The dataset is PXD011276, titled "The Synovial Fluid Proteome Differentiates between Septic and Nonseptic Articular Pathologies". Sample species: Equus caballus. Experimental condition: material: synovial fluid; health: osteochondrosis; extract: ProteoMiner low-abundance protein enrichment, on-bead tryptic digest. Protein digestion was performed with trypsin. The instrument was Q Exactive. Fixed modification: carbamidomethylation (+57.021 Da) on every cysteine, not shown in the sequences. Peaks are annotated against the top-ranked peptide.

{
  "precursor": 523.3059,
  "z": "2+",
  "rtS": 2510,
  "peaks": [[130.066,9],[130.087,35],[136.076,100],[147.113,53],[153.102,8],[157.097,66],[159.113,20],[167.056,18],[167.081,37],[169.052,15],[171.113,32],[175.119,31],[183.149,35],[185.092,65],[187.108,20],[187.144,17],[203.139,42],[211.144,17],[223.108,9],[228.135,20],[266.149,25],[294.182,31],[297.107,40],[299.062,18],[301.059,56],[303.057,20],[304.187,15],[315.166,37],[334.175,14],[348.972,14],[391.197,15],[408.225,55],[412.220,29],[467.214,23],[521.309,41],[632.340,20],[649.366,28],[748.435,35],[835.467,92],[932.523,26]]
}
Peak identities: {"130.087": "y(1)-NH3", "147.113": "y(1)", "183.149": "a(2)", "211.144": "b(2)", "294.182": "y(2)", "315.166": "SVQ internal", "391.197": "y(3)-NH3", "408.225": "y(3)", "412.220": "PSVQ internal", "521.309": "y(4)", "632.340": "y(5)-NH3", "649.366": "y(5)", "748.435": "y(6)", "835.467": "y(7)", "932.523": "y(8)"}
Peptide candidates:
- IPSVQINFK [0.99]
Mods: none | Molecular formula: C49H80N12O13 | Precursor mass error: +0.4 ppm | Matched intensity: 43% | Backbone bonds with an ion: 8 of 8 | Protein: Apolipoprotein B (APOB, A0A3Q2HRX3) | Protein positions: 2621-2629 | Species: Equus caballus | Measured neutral mass: 1044.597 Da